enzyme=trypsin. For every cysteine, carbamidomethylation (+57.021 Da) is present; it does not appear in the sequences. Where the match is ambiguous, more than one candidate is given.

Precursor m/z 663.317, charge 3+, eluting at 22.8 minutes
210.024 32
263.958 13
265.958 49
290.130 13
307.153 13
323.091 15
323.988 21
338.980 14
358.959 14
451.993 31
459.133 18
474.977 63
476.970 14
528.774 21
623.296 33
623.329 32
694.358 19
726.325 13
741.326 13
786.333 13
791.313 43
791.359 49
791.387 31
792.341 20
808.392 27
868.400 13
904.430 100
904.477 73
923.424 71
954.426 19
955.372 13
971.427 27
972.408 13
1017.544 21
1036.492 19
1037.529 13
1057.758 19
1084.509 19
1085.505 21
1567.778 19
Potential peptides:
1. ANKENGENNIIDNNDSVK, probability 60%
2. something else, probability 40%
Peak assignments:
210.024 32 n/a
263.958 13 n/a
265.958 49 n/a
290.130 13 n/a
307.153 13 n/a
323.091 15 n/a
323.988 21 n/a
338.980 14 n/a
358.959 14 n/a
451.993 31 n/a
459.133 18 n/a
474.977 63 n/a
476.970 14 n/a
528.774 21 n/a
623.296 33 n/a
623.329 32 n/a
694.358 19 n/a
726.325 13 n/a
741.326 13 n/a
786.333 13 n/a
791.313 43 n/a
791.359 49 y7
791.387 31 n/a
792.341 20 n/a
808.392 27 n/a
868.400 13 n/a
904.430 100 y8
904.477 73 n/a
923.424 71 n/a
954.426 19 n/a
955.372 13 n/a
971.427 27 b9
972.408 13 n/a
1017.544 21 n/a
1036.492 19 n/a
1037.529 13 n/a
1057.758 19 n/a
1084.509 19 b10
1085.505 21 b10 M+1
1567.778 19 n/a